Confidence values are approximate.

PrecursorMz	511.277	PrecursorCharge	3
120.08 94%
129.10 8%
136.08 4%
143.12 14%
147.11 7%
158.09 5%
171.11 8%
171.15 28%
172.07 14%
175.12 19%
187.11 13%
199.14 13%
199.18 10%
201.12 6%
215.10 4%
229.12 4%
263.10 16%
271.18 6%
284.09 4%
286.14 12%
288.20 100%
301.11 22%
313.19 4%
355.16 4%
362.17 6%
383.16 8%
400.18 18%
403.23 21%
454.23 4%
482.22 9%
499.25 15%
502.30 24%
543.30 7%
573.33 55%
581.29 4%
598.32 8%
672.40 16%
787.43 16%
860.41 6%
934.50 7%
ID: VVNGEVFDVAVDLR [very high, 99%]
Cleavages seen: 11 of 13 | Organism: Roseburia intestinalis | Order taken from the database: G4-E5
Fragment assignments: y1 175.12 | y2 288.20 | y3 403.23 | y4 502.30 | y5 573.33 | y6 672.40 | y7 787.43 | y8 934.50 | b2 199.14 | b3 313.19 | b5 499.25 | b6 598.32 | b8 860.41 | y1-NH3 158.09 | y2-NH3 271.18 | b5-NH3 482.22 | b6-NH3 581.29 | a2 171.15 | internal VA-CO 143.12 | internal VA 171.11 | internal NG 172.07 | internal DV-CO 187.11 | internal EV-CO 201.12 | internal DV 215.10 | internal EV 229.12 | internal FD 263.10 | internal GEV 286.14 | internal NGE 301.11 | internal VFD 362.17 | internal VNGE 400.18 | F immonium 120.08

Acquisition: Sample organism: Roseburia intestinalis L1-82. Recorded for this sample: strain: L1-82; genome: PRJNA30005; medium: YCFA with 0.5% glucose; time: mid-exponential phase. Digest: trypsin. Spectra were acquired by HCD fragmentation; the instrument was Q Exactive.